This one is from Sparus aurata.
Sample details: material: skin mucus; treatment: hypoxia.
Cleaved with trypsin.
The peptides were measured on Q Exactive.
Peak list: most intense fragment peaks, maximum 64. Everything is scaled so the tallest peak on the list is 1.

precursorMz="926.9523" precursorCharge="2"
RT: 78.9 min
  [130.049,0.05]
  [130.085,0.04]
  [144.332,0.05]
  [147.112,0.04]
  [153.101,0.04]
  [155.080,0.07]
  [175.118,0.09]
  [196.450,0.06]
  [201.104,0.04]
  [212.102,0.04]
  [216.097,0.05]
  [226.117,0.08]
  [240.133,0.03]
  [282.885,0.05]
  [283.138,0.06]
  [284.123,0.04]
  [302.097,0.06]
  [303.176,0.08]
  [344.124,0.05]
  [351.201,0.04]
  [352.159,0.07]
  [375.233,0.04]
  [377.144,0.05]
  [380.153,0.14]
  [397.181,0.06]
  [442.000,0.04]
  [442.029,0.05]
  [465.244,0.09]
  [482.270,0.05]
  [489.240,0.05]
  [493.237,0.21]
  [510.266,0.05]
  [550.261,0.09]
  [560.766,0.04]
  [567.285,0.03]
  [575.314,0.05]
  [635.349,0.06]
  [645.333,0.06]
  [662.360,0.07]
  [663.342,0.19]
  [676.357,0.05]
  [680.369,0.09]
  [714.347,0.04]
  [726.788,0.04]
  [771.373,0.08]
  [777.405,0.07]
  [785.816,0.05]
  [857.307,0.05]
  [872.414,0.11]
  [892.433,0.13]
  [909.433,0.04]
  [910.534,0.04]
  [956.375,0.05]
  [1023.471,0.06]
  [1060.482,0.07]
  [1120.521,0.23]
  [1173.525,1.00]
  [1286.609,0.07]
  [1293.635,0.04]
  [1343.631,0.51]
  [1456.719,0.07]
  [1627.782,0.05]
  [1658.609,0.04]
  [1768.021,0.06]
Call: GPAGNIGLPGM[Oxidation]TGPQGEAGR
Confidence in the match: fairly high, 90%
Not ruled out: GPAGNIGLP[Oxidation]GMTGPQGEAGR - very low, 5%
The doubt is over which residue is modified.
Precursor mass error: +0.2 ppm
Matched intensity: 60%
Organism: Sparus aurata
Neutral mass: 1851.890 Da
Order taken from the database: G1-P2, P9-M11, P14-Q15, G16-E17, A18-G19
Fragment matches, assuming the first:
  [130.049,0.05] = ?
  [130.085,0.04] = ?
  [144.332,0.05] = ?
  [147.112,0.04] = ?
  [153.101,0.04] = ?
  [155.080,0.07] = b2
  [175.118,0.09] = y1
  [196.450,0.06] = ?
  [201.104,0.04] = ?
  [212.102,0.04] = ?
  [216.097,0.05] = ?
  [226.117,0.08] = b3
  [240.133,0.03] = ?
  [282.885,0.05] = ?
  [283.138,0.06] = b4
  [284.123,0.04] = ?
  [302.097,0.06] = ?
  [303.176,0.08] = y3
  [344.124,0.05] = ?
  [351.201,0.04] = ?
  [352.159,0.07] = ?
  [375.233,0.04] = ?
  [377.144,0.05] = ?
  [380.153,0.14] = b5-NH3
  [397.181,0.06] = b5
  [442.000,0.04] = ?
  [442.029,0.05] = ?
  [465.244,0.09] = ?
  [482.270,0.05] = a6
  [489.240,0.05] = y5
  [493.237,0.21] = b6-NH3
  [510.266,0.05] = b6
  [550.261,0.09] = b7-NH3
  [560.766,0.04] = ?
  [567.285,0.03] = b7
  [575.314,0.05] = ?
  [635.349,0.06] = ?
  [645.333,0.06] = ?
  [662.360,0.07] = b8-H2O
  [663.342,0.19] = b8-NH3
  [676.357,0.05] = ?
  [680.369,0.09] = b8
  [714.347,0.04] = y7
  [726.788,0.04] = ?
  [771.373,0.08] = y8
  [777.405,0.07] = ?
  [785.816,0.05] = ?
  [857.307,0.05] = ?
  [872.414,0.11] = y9
  [892.433,0.13] = ?
  [909.433,0.04] = ?
  [910.534,0.04] = ?
  [956.375,0.05] = ?
  [1023.471,0.06] = ?
  [1060.482,0.07] = ?
  [1120.521,0.23] = ?
  [1173.525,1.00] = y12
  [1286.609,0.07] = y13
  [1293.635,0.04] = ?
  [1343.631,0.51] = y14
  [1456.719,0.07] = y15
  [1627.782,0.05] = y17
  [1658.609,0.04] = ?
  [1768.021,0.06] = ?